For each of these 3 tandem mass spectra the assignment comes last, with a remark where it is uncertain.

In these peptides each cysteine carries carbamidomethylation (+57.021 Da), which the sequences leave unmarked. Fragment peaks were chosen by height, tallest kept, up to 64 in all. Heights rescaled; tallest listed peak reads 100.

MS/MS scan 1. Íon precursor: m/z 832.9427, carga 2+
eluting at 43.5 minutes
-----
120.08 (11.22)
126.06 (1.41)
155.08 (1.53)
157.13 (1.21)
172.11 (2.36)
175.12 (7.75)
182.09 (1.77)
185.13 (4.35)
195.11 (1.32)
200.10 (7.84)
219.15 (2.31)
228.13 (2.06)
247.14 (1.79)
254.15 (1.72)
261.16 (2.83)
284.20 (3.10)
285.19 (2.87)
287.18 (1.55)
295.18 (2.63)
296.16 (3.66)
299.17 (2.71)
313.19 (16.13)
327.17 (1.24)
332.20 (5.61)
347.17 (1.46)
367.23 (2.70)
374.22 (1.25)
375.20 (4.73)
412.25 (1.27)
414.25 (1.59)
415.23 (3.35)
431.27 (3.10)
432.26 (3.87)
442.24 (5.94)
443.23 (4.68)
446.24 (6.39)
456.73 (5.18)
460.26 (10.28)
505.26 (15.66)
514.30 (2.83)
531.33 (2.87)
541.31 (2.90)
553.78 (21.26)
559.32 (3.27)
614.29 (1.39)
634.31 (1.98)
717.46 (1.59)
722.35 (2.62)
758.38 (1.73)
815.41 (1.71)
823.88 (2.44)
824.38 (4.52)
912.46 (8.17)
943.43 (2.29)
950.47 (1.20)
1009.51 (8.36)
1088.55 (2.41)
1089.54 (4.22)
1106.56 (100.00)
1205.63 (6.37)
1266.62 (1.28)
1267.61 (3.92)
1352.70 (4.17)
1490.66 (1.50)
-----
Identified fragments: 120.08 is Imm-F; 155.08 is int PG; 157.13 is int AL-CO; 172.11 is a2; 175.12 is y1; 182.09 is b2-H2O; 185.13 is int AL; 195.11 is int PP; 200.10 is b2; 219.15 is int FV-CO; 247.14 is int FV; 261.16 is int LF; 285.19 is a3; 295.18 is b3-H2O; 296.16 is b3-NH3; 313.19 is b3; 332.20 is int ALF; 374.22 is y3; 431.27 is int ALFV; 432.26 is a4; 442.24 is b4-H2O; 443.23 is b4-NH3; 446.24 is int PPPGP; 456.73 is y9++; 460.26 is b4; 505.26 is y10++; 531.33 is a5; 541.31 is b5-H2O; 553.78 is y11++; 559.32 is b5; 758.38 is y7; 815.41 is y8; 912.46 is y9; 1009.51 is y10; 1088.55 is y11-H2O; 1089.54 is y11-NH3; 1106.56 is y11; 1205.63 is y12; 1352.70 is y13
Call: QALFVPPPGPGTEQAR - 0.99

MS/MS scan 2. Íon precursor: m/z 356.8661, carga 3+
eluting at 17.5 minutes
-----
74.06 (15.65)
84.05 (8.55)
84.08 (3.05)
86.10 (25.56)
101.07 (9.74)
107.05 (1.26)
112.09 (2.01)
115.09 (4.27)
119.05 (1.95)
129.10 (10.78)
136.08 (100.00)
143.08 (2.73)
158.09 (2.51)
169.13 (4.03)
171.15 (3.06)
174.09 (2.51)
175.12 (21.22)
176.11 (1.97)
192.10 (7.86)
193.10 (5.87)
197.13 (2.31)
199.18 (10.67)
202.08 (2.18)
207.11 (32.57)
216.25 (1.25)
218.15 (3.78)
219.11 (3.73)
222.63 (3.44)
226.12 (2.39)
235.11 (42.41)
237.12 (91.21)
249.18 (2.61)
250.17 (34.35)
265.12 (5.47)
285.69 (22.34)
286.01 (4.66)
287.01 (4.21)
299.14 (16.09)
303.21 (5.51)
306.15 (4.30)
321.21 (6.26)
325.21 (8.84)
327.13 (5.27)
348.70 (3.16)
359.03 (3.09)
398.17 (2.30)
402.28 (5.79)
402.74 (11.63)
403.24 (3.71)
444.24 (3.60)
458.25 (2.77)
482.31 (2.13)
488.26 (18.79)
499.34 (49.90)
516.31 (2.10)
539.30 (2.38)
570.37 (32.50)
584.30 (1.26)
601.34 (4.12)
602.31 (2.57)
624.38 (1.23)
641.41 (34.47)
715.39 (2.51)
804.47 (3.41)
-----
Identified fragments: 74.06 is a1; 84.08 is Imm-K-NH3; 112.09 is Imm-R-NH3; 115.09 is int AA-CO; 136.08 is Imm-Y; 143.08 is int AA; 158.09 is y1-NH3; 169.13 is int PV-CO; 175.12 is y1; 197.13 is int PV; 207.11 is int YA-CO; 235.11 is int YA; 237.12 is a2; 250.17 is y4++; 265.12 is b2; 285.69 is y5++; 299.14 is int YY-CO; 303.21 is y2; 306.15 is int YAA; 321.21 is y6++; 327.13 is int YY; 398.17 is int YYA; 402.28 is y3; 402.74 is y7++; 482.31 is y4-NH3; 499.34 is y4; 570.37 is y5; 624.38 is y6-NH3; 641.41 is y6; 804.47 is y7
Call: TYYAAPVKR - 0.99

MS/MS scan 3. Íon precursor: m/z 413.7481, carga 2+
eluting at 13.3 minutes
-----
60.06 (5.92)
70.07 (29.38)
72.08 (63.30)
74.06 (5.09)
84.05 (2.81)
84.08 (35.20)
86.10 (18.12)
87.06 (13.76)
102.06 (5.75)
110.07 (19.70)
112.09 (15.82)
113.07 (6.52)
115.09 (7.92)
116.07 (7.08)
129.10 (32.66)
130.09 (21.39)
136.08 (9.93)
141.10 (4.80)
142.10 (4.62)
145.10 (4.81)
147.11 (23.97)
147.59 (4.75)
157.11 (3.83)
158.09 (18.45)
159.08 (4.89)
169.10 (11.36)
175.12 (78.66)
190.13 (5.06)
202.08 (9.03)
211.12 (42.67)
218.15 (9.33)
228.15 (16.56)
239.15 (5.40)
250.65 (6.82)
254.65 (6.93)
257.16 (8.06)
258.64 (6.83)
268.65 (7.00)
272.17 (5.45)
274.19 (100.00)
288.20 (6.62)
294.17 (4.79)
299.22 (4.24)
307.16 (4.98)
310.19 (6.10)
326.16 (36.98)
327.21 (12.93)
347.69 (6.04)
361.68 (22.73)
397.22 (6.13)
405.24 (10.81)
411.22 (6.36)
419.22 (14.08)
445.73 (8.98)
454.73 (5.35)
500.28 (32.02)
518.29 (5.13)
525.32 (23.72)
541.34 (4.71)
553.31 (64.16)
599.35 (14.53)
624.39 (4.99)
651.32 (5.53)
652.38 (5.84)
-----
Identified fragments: 70.07 is Imm-P; 72.08 is Imm-V; 84.05 is Imm-E-H2O; 102.06 is Imm-E; 112.09 is Imm-R-NH3; 157.11 is y1-H2O; 158.09 is y1-NH3; 175.12 is y1; 211.12 is b2-NH3; 228.15 is b2; 250.65 is y4++; 257.16 is y2-NH3; 274.19 is y2; 299.22 is a3; 310.19 is b3-NH3; 327.21 is b3; 405.24 is parent-NH3++; 500.28 is y4; 525.32 is a5; 553.31 is b5; 599.35 is y5; 624.39 is a6; 652.38 is b6
Call: ARVPEVR - 0.75; else something unlisted - 0.25

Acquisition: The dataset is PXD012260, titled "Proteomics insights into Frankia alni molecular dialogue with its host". Sample from Frankia alni ACN14a. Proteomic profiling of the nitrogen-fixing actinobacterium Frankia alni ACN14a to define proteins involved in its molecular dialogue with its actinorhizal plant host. For digestion, trypsin was used. MS/MS acquired on Q Exactive.